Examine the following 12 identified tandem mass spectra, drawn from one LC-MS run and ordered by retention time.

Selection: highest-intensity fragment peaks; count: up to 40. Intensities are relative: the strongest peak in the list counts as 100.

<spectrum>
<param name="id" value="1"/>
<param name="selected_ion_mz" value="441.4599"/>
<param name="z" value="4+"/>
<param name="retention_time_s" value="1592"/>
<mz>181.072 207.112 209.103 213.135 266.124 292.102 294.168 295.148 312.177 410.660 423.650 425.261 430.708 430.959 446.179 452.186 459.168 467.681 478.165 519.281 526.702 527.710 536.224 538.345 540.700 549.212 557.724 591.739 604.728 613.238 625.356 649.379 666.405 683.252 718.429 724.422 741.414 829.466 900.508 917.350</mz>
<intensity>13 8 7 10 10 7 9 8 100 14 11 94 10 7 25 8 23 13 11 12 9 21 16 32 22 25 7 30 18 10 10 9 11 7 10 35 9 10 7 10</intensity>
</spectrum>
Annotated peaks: 312.18 (y2) | 425.26 (y3) | 213.14 (y3^2+) | 538.35 (y4) | 666.41 (y5) | 829.47 (y6) | 900.51 (y7) | 519.28 (y8^2+) | 181.07 (b1) | 467.68 (b8^2+) | 549.21 (b9^2+) | 613.24 (b10^2+) | 294.17 (y2-18) | 295.15 (y2-17) | 649.38 (y5-17) | 292.10 (b2-17) | 478.17 (b4-17) | 423.65 (b7-17^2+) | 459.17 (b8-17^2+) | 540.70 (b9-17^2+) | 604.73 (b10-17^2+) | 209.10 (internal-HA)
Potential peptides:
1. [Carbamyl]-HQADAC[Carbamidomethyl]HAYQIIHR (firm)
Modified residues: carbamylation on the N-terminus and carbamidomethylation on C6 | Theoretical neutral mass: 1761.8118 Da | Protein match: Legumain (LGMN, Q99538) | Location: 45-58 | Taxon: Homo sapiens | Precursor neutral mass: 1761.810 Da

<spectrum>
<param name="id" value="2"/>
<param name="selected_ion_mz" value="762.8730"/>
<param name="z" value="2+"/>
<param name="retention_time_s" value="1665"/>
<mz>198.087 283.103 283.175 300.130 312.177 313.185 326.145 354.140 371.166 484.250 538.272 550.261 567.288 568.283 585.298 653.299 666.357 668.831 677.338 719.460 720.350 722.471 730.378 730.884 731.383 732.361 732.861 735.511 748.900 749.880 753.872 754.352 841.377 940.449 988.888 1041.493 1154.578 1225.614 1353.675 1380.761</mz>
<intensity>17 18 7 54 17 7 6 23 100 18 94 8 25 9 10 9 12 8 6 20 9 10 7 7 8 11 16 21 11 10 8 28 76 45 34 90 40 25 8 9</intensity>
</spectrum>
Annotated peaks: 312.18 (y2) | 538.27 (y4) | 653.30 (y5) | 754.35 (y6) | 841.38 (y7) | 940.45 (y8) | 1041.49 (y9) | 1154.58 (y10) | 1225.61 (y11) | 1353.68 (y12) | 677.34 (y12^2+) | 300.13 (b2) | 371.17 (b3) | 484.25 (b4) | 585.30 (b5) | 668.83 (y12-17^2+) | 283.10 (b2-17) | 354.14 (b3-17) | 567.29 (b5-18) | 666.36 (b6-18) | 753.87 (precursor-18^2+) | 313.19 (internal-QAL)
Potential peptides:
1. [Carbamyl]-QQALTVSTDPEHR (firm)
Modified residues: carbamylation on the N-terminus | Theoretical neutral mass: 1523.7328 Da | Protein match: Coatomer subunit beta' (COPB2, P35606) | Location: 632-644 | Taxon: Homo sapiens | Precursor neutral mass: 1523.731 Da

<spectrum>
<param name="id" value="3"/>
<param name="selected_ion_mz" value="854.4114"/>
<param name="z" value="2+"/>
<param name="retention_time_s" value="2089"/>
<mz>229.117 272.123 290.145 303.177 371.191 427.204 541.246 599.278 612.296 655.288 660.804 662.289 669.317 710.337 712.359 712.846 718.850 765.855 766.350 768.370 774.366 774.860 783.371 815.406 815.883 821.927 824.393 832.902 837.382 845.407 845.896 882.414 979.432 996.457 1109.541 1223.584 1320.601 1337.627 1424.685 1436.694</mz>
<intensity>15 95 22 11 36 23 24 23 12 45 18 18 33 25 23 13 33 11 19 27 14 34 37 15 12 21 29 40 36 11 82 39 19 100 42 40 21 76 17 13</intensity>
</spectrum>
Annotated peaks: 290.15 (y2) | 427.20 (y3) | 541.25 (y4) | 655.29 (y5) | 768.37 (y6) | 882.41 (y7) | 996.46 (y8) | 1109.54 (y9) | 1223.58 (y10) | 612.30 (y10^2+) | 1337.63 (y11) | 669.32 (y11^2+) | 1436.69 (y12) | 718.85 (y12^2+) | 783.37 (y13^2+) | 272.12 (b2) | 371.19 (b3) | 599.28 (b5) | 712.36 (b6) | 979.43 (y8-17) | 1320.60 (y11-17) | 660.80 (y11-17^2+) | 710.34 (y12-17^2+) | 774.37 (y13-18^2+) | 774.86 (y13-17^2+) | 845.41 (precursor-18^2+) | 845.90 (precursor-17^2+) | 229.12 (internal-EV)
Potential peptides:
1. [Carbamyl]-VEVNNLNNLNNHDR (firm)
Modified residues: carbamylation on the N-terminus | Theoretical neutral mass: 1706.8085 Da | Protein match: Eukaryotic translation initiation factor 4E-binding protein 2 (EIF4EBP2, Q13542) | Location: 93-106 | Taxon: Homo sapiens | Precursor neutral mass: 1706.808 Da

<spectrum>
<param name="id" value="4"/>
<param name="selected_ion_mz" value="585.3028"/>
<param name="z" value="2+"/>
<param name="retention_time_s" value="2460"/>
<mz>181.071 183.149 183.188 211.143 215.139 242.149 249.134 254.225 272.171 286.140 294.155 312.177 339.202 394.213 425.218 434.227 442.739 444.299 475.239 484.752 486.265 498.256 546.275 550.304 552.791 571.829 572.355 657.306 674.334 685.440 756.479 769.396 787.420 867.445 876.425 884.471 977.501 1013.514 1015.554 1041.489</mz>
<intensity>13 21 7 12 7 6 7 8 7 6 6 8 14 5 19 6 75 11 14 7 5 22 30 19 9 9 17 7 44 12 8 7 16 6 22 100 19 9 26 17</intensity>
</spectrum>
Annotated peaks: 312.18 (y2) | 475.24 (y3) | 546.28 (y4) | 674.33 (y5) | 787.42 (y6) | 394.21 (y6^2+) | 884.47 (y7) | 442.74 (y7^2+) | 1013.51 (y8) | 286.14 (b2) | 657.31 (y5-17) | 867.45 (y7-17) | 434.23 (y7-17^2+) | 183.15 (internal-PL-28) | 211.14 (internal-PL) | 242.15 (internal-LQ) | 339.20 (internal-PLQ)
Potential peptides:
1. [Carbamyl]-LEPLQAYHR (firm)
Modified residues: carbamylation on the N-terminus | Theoretical neutral mass: 1168.5989 Da | Protein match: GDP-fucose protein O-fucosyltransferase 1 (POFUT1, Q9H488) | Location: 93-101 | Taxon: Homo sapiens | Precursor neutral mass: 1168.591 Da

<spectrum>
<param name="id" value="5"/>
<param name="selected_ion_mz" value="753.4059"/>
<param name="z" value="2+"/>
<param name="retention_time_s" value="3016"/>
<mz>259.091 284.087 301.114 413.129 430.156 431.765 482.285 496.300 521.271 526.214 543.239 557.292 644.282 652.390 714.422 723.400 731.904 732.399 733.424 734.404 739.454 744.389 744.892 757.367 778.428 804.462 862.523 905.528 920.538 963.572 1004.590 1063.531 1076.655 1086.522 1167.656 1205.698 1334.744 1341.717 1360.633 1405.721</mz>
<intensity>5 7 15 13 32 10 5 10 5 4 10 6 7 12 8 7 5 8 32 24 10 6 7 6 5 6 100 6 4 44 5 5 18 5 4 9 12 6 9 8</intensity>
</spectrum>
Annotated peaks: 496.30 (y4) | 652.39 (y6) | 862.52 (y8) | 431.77 (y8^2+) | 963.57 (y9) | 482.29 (y9^2+) | 1076.66 (y10) | 1205.70 (y11) | 1334.74 (y12) | 301.11 (b2) | 430.16 (b3) | 543.24 (b4) | 644.28 (b5) | 284.09 (b2-17) | 413.13 (b3-17) | 526.21 (b4-17) | 744.89 (precursor-17^2+) | 259.09 (internal-EE)
Potential peptides:
1. [Carbamyl]-QEELTPLGVHLAR (firm)
Modified residues: carbamylation on the N-terminus | Theoretical neutral mass: 1504.7998 Da | Protein match: ATP-dependent DNA/RNA helicase DHX36 (DHX36, Q9H2U1) | Location: 683-695 | Taxon: Homo sapiens | Precursor neutral mass: 1504.797 Da

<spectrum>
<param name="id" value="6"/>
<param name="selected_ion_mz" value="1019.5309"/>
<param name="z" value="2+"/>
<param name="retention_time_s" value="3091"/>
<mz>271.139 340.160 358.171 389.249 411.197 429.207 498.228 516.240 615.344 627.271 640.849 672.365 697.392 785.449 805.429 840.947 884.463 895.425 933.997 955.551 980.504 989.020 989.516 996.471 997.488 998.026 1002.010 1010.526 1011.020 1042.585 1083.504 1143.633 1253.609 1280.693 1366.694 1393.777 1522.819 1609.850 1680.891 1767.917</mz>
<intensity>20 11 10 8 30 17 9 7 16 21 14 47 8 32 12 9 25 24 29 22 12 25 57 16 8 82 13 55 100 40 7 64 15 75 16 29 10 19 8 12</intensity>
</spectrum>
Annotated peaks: 389.25 (y3) | 615.34 (y5) | 672.37 (y6) | 785.45 (y7) | 955.55 (y9) | 1042.59 (y10) | 1143.63 (y11) | 1280.69 (y12) | 640.85 (y12^2+) | 1393.78 (y13) | 697.39 (y13^2+) | 1522.82 (y14) | 1609.85 (y15) | 805.43 (y15^2+) | 1680.89 (y16) | 840.95 (y16^2+) | 1767.92 (y17) | 884.46 (y17^2+) | 934.00 (y18^2+) | 271.14 (b2) | 358.17 (b3) | 429.21 (b4) | 516.24 (b5) | 895.43 (b8) | 996.47 (b9) | 1083.50 (b10) | 1253.61 (b12) | 1366.69 (b13) | 340.16 (b3-18) | 411.20 (b4-18) | 498.23 (b5-18) | 627.27 (b6-18) | 1010.53 (precursor-18^2+) | 1011.02 (precursor-17^2+)
Potential peptides:
1. [Carbamyl]-QVSASELHTSGILGPETLR (firm)
Modified residues: carbamylation on the N-terminus | Theoretical neutral mass: 2037.0491 Da | Protein match: Epiplakin (EPPK1, P58107) | Taxon: Homo sapiens | Precursor neutral mass: 2037.047 Da

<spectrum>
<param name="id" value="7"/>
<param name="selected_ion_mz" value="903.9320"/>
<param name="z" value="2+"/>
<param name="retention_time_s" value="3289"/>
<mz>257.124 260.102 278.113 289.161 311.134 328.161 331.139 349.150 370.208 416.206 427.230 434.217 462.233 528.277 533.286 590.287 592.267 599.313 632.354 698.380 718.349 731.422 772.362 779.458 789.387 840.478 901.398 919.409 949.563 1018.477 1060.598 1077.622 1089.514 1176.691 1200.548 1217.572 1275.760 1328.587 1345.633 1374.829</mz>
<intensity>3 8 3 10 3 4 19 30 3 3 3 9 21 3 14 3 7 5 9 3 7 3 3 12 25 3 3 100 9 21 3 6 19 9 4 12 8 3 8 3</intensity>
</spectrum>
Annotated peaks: 289.16 (y2) | 592.27 (y5) | 919.41 (y8) | 1018.48 (y9) | 1089.51 (y10) | 1217.57 (y11) | 1345.63 (y12) | 278.11 (b2) | 349.15 (b3) | 462.23 (b4) | 590.29 (b5) | 718.35 (b6) | 789.39 (b7) | 901.40 (y8-18) | 1200.55 (y11-17) | 260.10 (b2-18) | 331.14 (b3-18) | 772.36 (b7-17) | 257.12 (internal-QQ) | 328.16 (internal-QQA) | 370.21 (internal-LQQ) | 427.23 (internal-QQAV)
Potential peptides:
1. [Carbamyl]-FSALQQAVPTESTDNR (firm)
Modified residues: carbamylation on the N-terminus | Theoretical neutral mass: 1805.8544 Da | Protein match: Eukaryotic translation initiation factor 4 gamma 1 (EIF4G1, Q04637) | Location: 1123-1138 | Taxon: Homo sapiens | Precursor neutral mass: 1805.849 Da

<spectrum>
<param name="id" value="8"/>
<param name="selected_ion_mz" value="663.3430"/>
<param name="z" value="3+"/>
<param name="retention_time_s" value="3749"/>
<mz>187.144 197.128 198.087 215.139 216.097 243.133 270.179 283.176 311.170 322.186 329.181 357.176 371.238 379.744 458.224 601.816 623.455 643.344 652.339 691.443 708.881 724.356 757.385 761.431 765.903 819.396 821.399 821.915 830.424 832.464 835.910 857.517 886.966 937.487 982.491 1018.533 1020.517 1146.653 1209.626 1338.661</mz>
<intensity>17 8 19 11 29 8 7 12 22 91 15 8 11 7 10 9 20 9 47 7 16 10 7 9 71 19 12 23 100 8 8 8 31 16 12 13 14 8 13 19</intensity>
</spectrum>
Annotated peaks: 322.19 (y2) | 819.40 (y7) | 601.82 (y10^2+) | 652.34 (y11^2+) | 708.88 (y12^2+) | 765.90 (y13^2+) | 830.42 (y14^2+) | 886.97 (y15^2+) | 937.49 (y16^2+) | 216.10 (b2) | 329.18 (b3) | 458.22 (b4) | 757.39 (y13-17^2+) | 821.92 (y14-17^2+) | 198.09 (b2-18) | 311.17 (b3-18) | 187.14 (internal-TL-28) | 197.13 (internal-PV) | 215.14 (internal-TL) | 243.13 (internal-LE) | 357.18 (internal-LEN)
Potential peptides:
1. [Carbamyl]-ATLENITNLRPVGEDFR (firm)
Modified residues: carbamylation on the N-terminus | Theoretical neutral mass: 1987.0123 Da | Protein match: CXXC motif containing zinc binding protein (CZIB, Q9NWV4) | Location: 10-26 | Taxon: Homo sapiens | Precursor neutral mass: 1987.007 Da

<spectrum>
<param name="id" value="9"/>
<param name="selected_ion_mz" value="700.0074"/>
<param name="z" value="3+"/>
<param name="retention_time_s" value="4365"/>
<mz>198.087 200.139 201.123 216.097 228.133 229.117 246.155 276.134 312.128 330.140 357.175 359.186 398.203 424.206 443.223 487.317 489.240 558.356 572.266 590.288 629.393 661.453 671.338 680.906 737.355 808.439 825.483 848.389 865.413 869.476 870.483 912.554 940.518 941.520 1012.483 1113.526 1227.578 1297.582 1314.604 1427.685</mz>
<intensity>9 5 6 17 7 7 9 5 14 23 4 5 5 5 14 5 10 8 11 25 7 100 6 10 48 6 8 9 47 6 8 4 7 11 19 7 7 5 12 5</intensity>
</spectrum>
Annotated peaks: 246.16 (y2) | 489.24 (y4) | 590.29 (y5) | 737.36 (y6) | 865.41 (y7) | 1012.48 (y8) | 1113.53 (y9) | 1227.58 (y10) | 1314.60 (y11) | 1427.69 (y12) | 216.10 (b2) | 330.14 (b3) | 443.22 (b4) | 572.27 (b5) | 671.34 (b6) | 848.39 (y7-17) | 424.21 (y7-18^2+) | 1297.58 (y11-17) | 198.09 (b2-18) | 312.13 (b3-18) | 200.14 (internal-NI-28) | 201.12 (internal-LS) | 228.13 (internal-NI) | 229.12 (internal-EV) | 276.13 (internal-FQ) | 357.18 (internal-NIE)
Potential peptides:
1. [Carbamyl]-ATNIEVLSNTFQFTNEAR (firm)
Modified residues: carbamylation on the N-terminus | Theoretical neutral mass: 2097.0127 Da | Protein match: Cold shock domain-containing protein E1 (CSDE1, O75534) | Location: 331-348 | Taxon: Homo sapiens | Precursor neutral mass: 2097.000 Da

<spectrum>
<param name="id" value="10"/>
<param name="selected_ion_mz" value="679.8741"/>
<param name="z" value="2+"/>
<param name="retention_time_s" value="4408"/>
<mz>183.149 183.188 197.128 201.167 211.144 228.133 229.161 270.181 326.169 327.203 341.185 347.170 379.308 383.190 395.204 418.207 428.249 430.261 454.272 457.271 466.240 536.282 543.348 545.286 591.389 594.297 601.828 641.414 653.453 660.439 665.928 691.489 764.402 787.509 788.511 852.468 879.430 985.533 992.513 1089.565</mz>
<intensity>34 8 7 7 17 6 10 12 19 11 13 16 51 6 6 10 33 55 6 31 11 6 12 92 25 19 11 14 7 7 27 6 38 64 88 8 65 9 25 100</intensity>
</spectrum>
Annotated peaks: 395.20 (y3) | 466.24 (y4) | 594.30 (y5) | 764.40 (y7) | 879.43 (y8) | 992.51 (y9) | 1089.57 (y10) | 545.29 (y10^2+) | 601.83 (y11^2+) | 270.18 (b2) | 536.28 (y10-18^2+) | 326.17 (internal-PLD) | 383.19 (internal-PLDG)
Potential peptides:
1. [Carbamyl]-ILPLDGLQAGYR (firm)
Modified residues: carbamylation on the N-terminus | Theoretical neutral mass: 1357.7354 Da | Protein match: 1-phosphatidylinositol 4,5-bisphosphate phosphodiesterase beta-4 (PLCB4, Q15147) | Location: 786-797 | Taxon: Homo sapiens | Precursor neutral mass: 1357.734 Da

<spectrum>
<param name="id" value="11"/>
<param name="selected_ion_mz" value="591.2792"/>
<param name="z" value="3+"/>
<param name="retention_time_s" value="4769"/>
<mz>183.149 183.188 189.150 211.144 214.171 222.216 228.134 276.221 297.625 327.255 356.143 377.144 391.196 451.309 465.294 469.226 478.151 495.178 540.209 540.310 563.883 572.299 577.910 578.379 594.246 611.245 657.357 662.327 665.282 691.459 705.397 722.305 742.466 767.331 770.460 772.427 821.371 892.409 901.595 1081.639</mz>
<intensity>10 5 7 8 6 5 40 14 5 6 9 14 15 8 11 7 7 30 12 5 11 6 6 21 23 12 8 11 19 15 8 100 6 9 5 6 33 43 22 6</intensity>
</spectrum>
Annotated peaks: 495.18 (y3) | 594.25 (y4) | 297.63 (y4^2+) | 665.28 (y5) | 722.31 (y6) | 821.37 (y7) | 892.41 (y8) | 228.13 (b2) | 391.20 (b3) | 767.33 (b6) | 478.15 (y3-17) | 377.14 (internal-FND) | 540.21 (internal-YFND)
Potential peptides:
1. [Carbamyl]-LAYFNDIAVGAVC[Carbamidomethyl]C[Carbamidomethyl]R (firm)
Modified residues: carbamylation on the N-terminus, carbamidomethylation on C13 and carbamidomethylation on C14 | Theoretical neutral mass: 1770.8182 Da | Protein match: N-alpha-acetyltransferase 50 (NAA50, Q9GZZ1) | Location: 48-62 | Taxon: Homo sapiens | Precursor neutral mass: 1770.816 Da

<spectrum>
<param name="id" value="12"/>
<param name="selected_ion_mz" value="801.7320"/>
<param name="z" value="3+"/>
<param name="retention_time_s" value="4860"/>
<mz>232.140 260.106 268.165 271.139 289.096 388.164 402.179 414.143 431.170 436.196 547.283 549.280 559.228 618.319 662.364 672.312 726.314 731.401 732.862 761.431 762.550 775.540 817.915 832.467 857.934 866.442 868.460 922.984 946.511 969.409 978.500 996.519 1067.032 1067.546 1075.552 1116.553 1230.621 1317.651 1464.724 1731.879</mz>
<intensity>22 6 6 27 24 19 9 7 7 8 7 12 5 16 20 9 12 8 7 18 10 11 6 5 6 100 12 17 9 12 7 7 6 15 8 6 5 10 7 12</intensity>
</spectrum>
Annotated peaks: 232.14 (y2) | 547.28 (y5) | 618.32 (y6) | 731.40 (y7) | 868.46 (y8) | 996.52 (y9) | 1230.62 (y11) | 1317.65 (y12) | 1464.72 (y13) | 732.86 (y13^2+) | 817.92 (y15^2+) | 1731.88 (y16) | 866.44 (y16^2+) | 922.98 (y17^2+) | 1067.03 (y19^2+) | 1116.55 (y20^2+) | 271.14 (b2) | 431.17 (b3) | 559.23 (b4) | 672.31 (b5) | 978.50 (y9-18) | 857.93 (y16-17^2+) | 414.14 (b3-17) | 260.11 (internal-VC[Carbamidomethyl]) | 268.17 (internal-LPG) | 289.10 (internal-C[Carbamidomethyl]Q) | 388.16 (internal-VC[Carbamidomethyl]Q) | 402.18 (internal-C[Carbamidomethyl]QL)
Potential peptides:
1. [Carbamyl]-QVC[Carbamidomethyl]QLPGLFSYAQHIASIDGR (firm)
Modified residues: carbamylation on the N-terminus and carbamidomethylation on C3 | Theoretical neutral mass: 2402.1801 Da | Protein match: Mitochondrial carrier homolog 2 (MTCH2, Q9Y6C9) | Location: 47-67 | Taxon: Homo sapiens | Precursor neutral mass: 2402.174 Da

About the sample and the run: The sample is from Homo sapiens. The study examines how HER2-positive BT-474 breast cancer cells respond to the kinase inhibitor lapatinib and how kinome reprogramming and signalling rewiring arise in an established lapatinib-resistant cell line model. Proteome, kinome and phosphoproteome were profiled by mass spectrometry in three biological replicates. BT-474 cell lysates digested; full proteome fractionated by hydrophilic strong anion exchange (24 fractions) and phosphopeptides enriched and fractionated (4 fractions); LC-MS/MS on a Q Exactive. Conditions of this sample: strain: BT-474; material: cultured breast cancer cells; extract: full proteome, hydrophilic strong anion exchange fractionation; fraction: 8. Peptides were generated by digestion with trypsin. Fragmentation method: HCD.